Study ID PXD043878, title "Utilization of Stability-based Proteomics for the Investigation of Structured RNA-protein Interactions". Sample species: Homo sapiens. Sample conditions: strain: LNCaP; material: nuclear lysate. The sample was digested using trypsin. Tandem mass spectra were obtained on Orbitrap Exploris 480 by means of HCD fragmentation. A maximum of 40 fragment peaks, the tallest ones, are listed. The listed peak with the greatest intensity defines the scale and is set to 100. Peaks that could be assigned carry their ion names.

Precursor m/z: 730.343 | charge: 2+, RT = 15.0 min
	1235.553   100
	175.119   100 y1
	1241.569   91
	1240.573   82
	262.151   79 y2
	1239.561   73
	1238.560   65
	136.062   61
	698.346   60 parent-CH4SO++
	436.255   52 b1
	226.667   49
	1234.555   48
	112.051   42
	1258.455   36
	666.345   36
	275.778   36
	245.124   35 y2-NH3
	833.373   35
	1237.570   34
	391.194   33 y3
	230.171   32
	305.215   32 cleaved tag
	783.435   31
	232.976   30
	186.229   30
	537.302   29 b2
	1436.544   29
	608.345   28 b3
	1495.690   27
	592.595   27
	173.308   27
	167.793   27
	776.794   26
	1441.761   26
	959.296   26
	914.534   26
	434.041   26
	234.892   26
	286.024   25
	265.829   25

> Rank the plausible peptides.
(tmtpro)-MTAM(ox)ANEESR
Reliability: 99%

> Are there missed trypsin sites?
Zero missed sites.

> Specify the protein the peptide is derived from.
Coiled-coil domain-containing protein 93 (CCDC93, Q567U6), residues 260 to 269.

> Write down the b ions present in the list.
b1, b2 and b3.

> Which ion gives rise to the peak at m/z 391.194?
m/z 391.194 is labelled y3, which refers to the last 3 residues (ESR), charge 1+.